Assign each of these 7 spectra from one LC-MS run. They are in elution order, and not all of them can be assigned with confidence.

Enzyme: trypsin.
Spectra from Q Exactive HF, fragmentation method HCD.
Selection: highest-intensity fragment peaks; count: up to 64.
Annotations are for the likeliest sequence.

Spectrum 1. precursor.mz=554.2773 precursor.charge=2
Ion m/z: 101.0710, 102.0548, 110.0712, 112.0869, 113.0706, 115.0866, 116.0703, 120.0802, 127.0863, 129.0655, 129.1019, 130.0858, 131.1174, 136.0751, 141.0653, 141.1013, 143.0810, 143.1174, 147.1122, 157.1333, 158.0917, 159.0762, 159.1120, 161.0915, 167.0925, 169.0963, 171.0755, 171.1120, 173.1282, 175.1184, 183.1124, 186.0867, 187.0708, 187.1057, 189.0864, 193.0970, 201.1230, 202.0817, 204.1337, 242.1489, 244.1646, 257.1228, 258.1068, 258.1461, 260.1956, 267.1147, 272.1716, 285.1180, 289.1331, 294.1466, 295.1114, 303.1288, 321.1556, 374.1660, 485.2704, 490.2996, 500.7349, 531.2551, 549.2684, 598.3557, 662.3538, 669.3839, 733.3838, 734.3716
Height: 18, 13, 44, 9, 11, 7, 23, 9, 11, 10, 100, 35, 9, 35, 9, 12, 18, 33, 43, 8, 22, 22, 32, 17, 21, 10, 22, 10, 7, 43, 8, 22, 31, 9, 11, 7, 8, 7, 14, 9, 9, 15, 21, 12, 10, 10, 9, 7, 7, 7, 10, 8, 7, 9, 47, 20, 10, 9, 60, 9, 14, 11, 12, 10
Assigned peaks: 147.1122 -> y1, 294.1466 -> y2, 549.2684 -> y5, 662.3538 -> y6, 733.3838 -> y7, 189.0864 -> b2, 303.1288 -> b3, 374.1660 -> b4, 129.1019 -> y1-H2O, 130.0858 -> y1-NH3, 485.2704 -> y5-CH4SO, 531.2551 -> y5-H2O, 598.3557 -> y6-CH4SO, 171.0755 -> b2-H2O, 285.1180 -> b3-H2O, 161.0915 -> a2, 257.1228 -> internal NAA
What it could be:
* STNAALPGTM[Oxidation]K isolated at M+1, 98%
Elemental formula: C45H79N13O17S

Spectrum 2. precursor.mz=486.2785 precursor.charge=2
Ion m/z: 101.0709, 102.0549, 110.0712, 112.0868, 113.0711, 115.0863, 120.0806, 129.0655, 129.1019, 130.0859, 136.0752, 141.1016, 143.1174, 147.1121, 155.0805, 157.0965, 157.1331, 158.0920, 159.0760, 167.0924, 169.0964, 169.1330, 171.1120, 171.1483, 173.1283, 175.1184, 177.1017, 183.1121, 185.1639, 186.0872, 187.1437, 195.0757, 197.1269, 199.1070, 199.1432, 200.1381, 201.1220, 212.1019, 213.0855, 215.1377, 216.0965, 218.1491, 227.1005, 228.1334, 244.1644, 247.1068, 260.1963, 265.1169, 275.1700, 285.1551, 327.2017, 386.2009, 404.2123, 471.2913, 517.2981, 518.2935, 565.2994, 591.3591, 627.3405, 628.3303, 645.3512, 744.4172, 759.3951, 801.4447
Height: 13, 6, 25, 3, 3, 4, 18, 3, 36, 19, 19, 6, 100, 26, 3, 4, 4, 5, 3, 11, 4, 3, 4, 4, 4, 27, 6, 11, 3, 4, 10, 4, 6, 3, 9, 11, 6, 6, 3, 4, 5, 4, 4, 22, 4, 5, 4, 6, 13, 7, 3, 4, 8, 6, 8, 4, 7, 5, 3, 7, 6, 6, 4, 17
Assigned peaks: 147.1121 -> y1, 218.1491 -> y2, 275.1700 -> y3, 404.2123 -> y4, 517.2981 -> y5, 645.3512 -> y6, 744.4172 -> y7, 801.4447 -> y8, 171.1120 -> b1, 228.1334 -> b2, 327.2017 -> b3, 129.1019 -> y1-H2O, 130.0859 -> y1-NH3, 201.1220 -> y2-NH3, 386.2009 -> y4-H2O, 627.3405 -> y6-H2O, 628.3303 -> y6-NH3, 143.1174 -> a1, 200.1381 -> a2, 129.0655 -> internal GA, 157.0965 -> internal GV, 285.1551 -> internal GVQ, 101.0709 -> immonium Q, 102.0549 -> immonium E
What it could be:
* [Carbamidomethyl]-LGVQIEGAK, 85%
Elemental formula: C42H74N12O14

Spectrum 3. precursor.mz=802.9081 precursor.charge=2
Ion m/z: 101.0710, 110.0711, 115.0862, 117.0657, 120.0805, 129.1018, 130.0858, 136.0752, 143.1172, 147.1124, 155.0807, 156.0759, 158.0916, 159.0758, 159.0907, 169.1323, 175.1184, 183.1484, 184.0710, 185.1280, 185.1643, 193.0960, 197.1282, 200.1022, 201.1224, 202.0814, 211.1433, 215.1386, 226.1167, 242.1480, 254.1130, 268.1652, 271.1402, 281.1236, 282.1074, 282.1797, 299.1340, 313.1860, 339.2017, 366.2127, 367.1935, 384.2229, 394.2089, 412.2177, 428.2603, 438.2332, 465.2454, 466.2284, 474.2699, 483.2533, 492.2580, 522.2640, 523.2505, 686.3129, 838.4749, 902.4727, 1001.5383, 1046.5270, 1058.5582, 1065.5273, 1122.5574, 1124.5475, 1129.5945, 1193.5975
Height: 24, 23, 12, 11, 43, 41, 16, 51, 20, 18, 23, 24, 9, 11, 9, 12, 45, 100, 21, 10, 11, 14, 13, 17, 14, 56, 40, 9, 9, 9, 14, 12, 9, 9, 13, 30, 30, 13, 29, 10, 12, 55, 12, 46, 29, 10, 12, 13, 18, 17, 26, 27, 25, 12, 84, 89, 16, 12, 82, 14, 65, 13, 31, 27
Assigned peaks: 175.1184 -> y1, 492.2580 -> y4, 902.4727 -> y8, 1065.5273 -> y9, 1122.5574 -> y10, 1193.5975 -> y11, 202.0814 -> b2, 299.1340 -> b3, 412.2177 -> b4, 483.2533 -> b5, 158.0916 -> y1-NH3, 428.2603 -> y4-CH4SO, 838.4749 -> y8-CH4SO, 1001.5383 -> y9-CH4SO, 1058.5582 -> y10-CH4SO, 1129.5945 -> y11-CH4SO, 184.0710 -> b2-H2O, 281.1236 -> b3-H2O, 394.2089 -> b4-H2O, 465.2454 -> b5-H2O, 522.2640 -> b6-H2O, 117.0657 -> a1, 271.1402 -> a3, 384.2229 -> a4, 242.1480 -> internal LAG, 268.1652 -> internal GPL, 282.1797 -> internal PLA, 339.2017 -> internal GPLA, 136.0752 -> immonium Y
What it could be:
* [Carbamidomethyl]-SGPLAGYPVVDM[Oxidation]GIR, 35%

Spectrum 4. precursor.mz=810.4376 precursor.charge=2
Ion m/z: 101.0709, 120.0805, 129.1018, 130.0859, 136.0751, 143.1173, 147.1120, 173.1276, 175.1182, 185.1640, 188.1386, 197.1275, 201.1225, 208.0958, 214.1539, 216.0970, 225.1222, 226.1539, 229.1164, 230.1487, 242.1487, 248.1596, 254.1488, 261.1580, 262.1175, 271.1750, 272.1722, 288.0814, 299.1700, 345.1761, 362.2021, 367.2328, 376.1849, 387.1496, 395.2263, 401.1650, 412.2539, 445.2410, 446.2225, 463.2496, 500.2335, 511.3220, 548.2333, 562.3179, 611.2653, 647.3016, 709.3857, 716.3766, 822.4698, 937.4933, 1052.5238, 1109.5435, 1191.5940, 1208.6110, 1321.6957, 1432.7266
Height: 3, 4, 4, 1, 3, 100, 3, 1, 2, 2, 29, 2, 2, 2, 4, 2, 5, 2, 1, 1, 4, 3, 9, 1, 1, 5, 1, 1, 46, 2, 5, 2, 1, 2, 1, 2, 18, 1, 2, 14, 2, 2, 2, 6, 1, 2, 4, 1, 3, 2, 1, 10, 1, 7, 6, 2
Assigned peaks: 147.1120 -> y1, 248.1596 -> y2, 362.2021 -> y3, 463.2496 -> y4, 562.3179 -> y5, 709.3857 -> y6, 822.4698 -> y7, 937.4933 -> y8, 1052.5238 -> y9, 1109.5435 -> y10, 1208.6110 -> y11, 1321.6957 -> y12, 299.1700 -> b2, 412.2539 -> b3, 511.3220 -> b4, 129.1018 -> y1-H2O, 130.0859 -> y1-NH3, 230.1487 -> y2-H2O, 345.1761 -> y3-NH3, 445.2410 -> y4-H2O, 446.2225 -> y4-NH3, 1191.5940 -> y11-NH3, 1432.7266 -> y13-NH3, 716.3766 -> y13-H2O 2+, 395.2263 -> b3-NH3, 143.1173 -> a1, 271.1750 -> a2, 173.1276 -> internal VT-CO, 201.1225 -> internal VT, 214.1539 -> internal QL-CO, 216.0970 -> internal TN, 229.1164 -> internal DL, 242.1487 -> internal QL, 261.1580 -> internal LF, 288.0814 -> internal GDD, 376.1849 -> internal DLF, 387.1496 -> internal VGDD, 401.1650 -> internal GDDL, 101.0709 -> immonium Q, 120.0805 -> immonium F
What it could be:
* [Carbamidomethyl]-IQLVGDDLFVTNTK, 75%

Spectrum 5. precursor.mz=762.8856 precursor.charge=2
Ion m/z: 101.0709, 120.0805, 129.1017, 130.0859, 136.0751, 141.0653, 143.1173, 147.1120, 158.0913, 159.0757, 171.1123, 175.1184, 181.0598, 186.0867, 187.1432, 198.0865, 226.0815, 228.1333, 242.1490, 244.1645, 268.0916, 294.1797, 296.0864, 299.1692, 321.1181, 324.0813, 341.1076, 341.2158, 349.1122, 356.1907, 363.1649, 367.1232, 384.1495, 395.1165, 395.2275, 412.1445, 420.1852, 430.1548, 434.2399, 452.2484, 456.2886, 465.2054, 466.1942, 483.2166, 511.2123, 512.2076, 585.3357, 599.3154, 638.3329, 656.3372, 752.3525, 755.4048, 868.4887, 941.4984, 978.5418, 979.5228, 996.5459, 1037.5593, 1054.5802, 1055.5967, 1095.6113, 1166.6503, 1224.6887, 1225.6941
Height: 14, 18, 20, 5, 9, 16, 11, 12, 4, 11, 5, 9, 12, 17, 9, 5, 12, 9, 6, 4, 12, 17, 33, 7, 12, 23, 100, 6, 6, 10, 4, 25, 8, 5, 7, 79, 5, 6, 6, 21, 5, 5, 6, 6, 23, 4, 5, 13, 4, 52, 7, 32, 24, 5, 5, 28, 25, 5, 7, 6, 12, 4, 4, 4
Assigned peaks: 147.1120 -> y1, 294.1797 -> y2, 395.2275 -> y3, 452.2484 -> y4, 599.3154 -> y5, 656.3372 -> y6, 755.4048 -> y7, 868.4887 -> y8, 996.5459 -> y9, 1095.6113 -> y10, 1166.6503 -> y11, 430.1548 -> b4, 129.1017 -> y1-H2O, 130.0859 -> y1-NH3, 434.2399 -> y4-H2O, 638.3329 -> y6-H2O, 978.5418 -> y9-H2O, 979.5228 -> y9-NH3, 226.0815 -> b2-H2O, 341.1076 -> b3-H2O, 412.1445 -> b4-H2O, 511.2123 -> b5-H2O, 752.3525 -> b7-H2O, 159.0757 -> a1, 143.1173 -> internal AV-CO, 171.1123 -> internal AV, 228.1333 -> internal VQ, 242.1490 -> internal QL, 299.1692 -> internal AVQ, 341.2158 -> internal VQL, 363.1649 -> internal GFGT, 101.0709 -> immonium Q, 120.0805 -> immonium F
What it could be:
* E[Carbamidomethyl]GDAVQLVGFGTFK, 45%
* [Carbamidomethyl]-EGDAVQLVGFGTFK, 5%
Same sequence; the site is what is uncertain.

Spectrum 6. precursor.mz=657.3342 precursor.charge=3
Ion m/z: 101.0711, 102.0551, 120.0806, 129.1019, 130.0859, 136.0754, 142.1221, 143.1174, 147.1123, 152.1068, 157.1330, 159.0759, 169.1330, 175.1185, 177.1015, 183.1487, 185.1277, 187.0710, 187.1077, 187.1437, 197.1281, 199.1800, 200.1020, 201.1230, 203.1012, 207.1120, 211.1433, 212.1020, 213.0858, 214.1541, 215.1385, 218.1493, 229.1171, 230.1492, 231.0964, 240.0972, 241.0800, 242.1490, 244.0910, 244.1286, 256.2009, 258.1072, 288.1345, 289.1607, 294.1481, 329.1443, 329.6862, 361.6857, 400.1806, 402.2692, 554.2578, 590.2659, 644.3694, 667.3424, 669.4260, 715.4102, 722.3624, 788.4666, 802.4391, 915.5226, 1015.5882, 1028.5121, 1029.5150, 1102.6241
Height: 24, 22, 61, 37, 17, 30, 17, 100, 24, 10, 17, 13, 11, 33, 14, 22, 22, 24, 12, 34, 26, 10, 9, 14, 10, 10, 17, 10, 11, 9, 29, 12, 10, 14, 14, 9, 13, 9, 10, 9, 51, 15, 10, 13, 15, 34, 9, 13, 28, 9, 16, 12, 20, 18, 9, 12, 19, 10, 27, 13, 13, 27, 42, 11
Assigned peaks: 147.1123 -> y1, 294.1481 -> y2, 215.1385 -> b2, 129.1019 -> y1-H2O, 130.0859 -> y1-NH3, 230.1492 -> y2-CH4SO, 197.1281 -> b2-H2O, 187.1437 -> a2, 101.0711 -> immonium Q, 102.0551 -> immonium E
What it could be:
* LTEEQAQELIDH[Carbamidomethyl]LVM[Oxidation]K, 25%

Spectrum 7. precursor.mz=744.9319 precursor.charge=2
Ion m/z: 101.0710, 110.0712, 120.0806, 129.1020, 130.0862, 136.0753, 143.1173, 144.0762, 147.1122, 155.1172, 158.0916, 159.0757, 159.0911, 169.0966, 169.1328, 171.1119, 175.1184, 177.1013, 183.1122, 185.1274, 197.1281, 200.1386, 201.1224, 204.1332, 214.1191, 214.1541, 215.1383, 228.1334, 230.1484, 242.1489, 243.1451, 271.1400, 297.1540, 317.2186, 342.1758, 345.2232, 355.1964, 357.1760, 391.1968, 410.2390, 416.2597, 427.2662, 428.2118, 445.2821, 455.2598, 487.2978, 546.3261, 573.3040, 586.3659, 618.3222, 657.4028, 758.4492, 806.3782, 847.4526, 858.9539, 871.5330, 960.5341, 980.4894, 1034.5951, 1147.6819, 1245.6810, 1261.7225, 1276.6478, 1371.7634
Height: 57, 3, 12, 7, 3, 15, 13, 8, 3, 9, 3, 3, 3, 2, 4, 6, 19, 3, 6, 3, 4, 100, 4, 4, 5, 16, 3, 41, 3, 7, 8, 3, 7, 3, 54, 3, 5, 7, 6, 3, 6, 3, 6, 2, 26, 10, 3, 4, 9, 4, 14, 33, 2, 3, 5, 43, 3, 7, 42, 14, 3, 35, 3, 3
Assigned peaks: 175.1184 -> y1, 345.2232 -> y3, 416.2597 -> y4, 487.2978 -> y5, 586.3659 -> y6, 657.4028 -> y7, 758.4492 -> y8, 871.5330 -> y9, 1034.5951 -> y10, 1147.6819 -> y11, 1261.7225 -> y12, 228.1334 -> b2, 342.1758 -> b3, 455.2598 -> b4, 618.3222 -> b5, 158.0916 -> y1-NH3, 427.2662 -> y9-H2O 2+, 101.0710 -> a1, 200.1386 -> a2, 143.1173 -> internal AV-CO, 171.1119 -> internal AV, 197.1281 -> internal LT-H2O, 214.1191 -> internal VN, 215.1383 -> internal LT, 242.1489 -> internal AVA, 391.1968 -> internal NLY, 136.0753 -> immonium Y
What it could be:
* [Carbamidomethyl]-AVNLYLTAVAAAVR, 70%